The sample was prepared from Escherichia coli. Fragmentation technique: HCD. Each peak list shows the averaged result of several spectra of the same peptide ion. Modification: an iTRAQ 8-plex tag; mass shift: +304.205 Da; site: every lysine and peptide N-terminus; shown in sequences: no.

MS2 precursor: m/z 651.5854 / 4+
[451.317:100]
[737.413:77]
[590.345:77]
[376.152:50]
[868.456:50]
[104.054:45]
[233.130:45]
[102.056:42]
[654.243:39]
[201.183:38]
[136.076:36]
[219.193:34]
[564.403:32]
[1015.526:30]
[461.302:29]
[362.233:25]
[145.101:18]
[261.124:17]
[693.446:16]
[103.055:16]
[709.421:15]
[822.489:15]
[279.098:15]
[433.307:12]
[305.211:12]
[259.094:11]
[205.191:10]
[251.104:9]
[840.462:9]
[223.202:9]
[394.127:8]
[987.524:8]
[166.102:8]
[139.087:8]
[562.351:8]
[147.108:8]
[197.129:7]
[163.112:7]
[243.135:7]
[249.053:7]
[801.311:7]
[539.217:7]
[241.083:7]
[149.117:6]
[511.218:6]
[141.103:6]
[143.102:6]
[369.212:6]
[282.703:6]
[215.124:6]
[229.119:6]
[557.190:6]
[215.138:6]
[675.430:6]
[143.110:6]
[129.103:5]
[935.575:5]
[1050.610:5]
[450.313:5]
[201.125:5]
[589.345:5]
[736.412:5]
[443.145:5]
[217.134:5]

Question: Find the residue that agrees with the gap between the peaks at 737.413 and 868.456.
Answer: It works out to 131.043, which fits methionine (M) (residue mass 131.040).

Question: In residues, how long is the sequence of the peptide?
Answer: A total of 16 residues.

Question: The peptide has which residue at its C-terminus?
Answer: K = lysine.

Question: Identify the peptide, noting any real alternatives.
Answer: GVEFMFPYDYDIEELK (99%)

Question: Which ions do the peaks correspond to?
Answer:
imm(E): 102.056
imm(M): 104.054
imm(Y): 136.076
internal VE-CO: 201.125
internal IE-CO: 215.138
internal VE: 229.119
internal PY-CO: 233.130
internal EE-H2O: 241.083
internal IE: 243.135
internal YD-CO: 251.104
internal EE: 259.094
internal PY: 261.124
internal YD: 279.098
y(2)++: 282.703
cleaved tag: 305.211
b(1): 362.233
internal PYD: 376.152
internal DYD: 394.127
a(2): 433.307
y(1): 451.317
b(2): 461.302
internal PYDY: 539.217
internal YDYD: 557.190
a(3): 562.351
y(2): 564.403
b(3): 590.345
internal PYDYD: 654.243
y(3)-H2O: 675.430
y(3): 693.446
a(4): 709.421
b(4): 737.413
y(4): 822.489
a(5): 840.462
b(5): 868.456
y(5): 935.575
a(6): 987.524
b(6): 1015.526
y(6): 1050.610

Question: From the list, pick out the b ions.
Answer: b1, b2, b3, b4, b5 and b6.

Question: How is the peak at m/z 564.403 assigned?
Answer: That's y(2) at m/z 564.403, in other words the last 2 residues (LK), charge 1+.

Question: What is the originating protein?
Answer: Hydroxypyruvate isomerase (hyi, P30147), residues 31 to 46.

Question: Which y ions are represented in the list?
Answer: y1, y2, y3, y4, y5 and y6.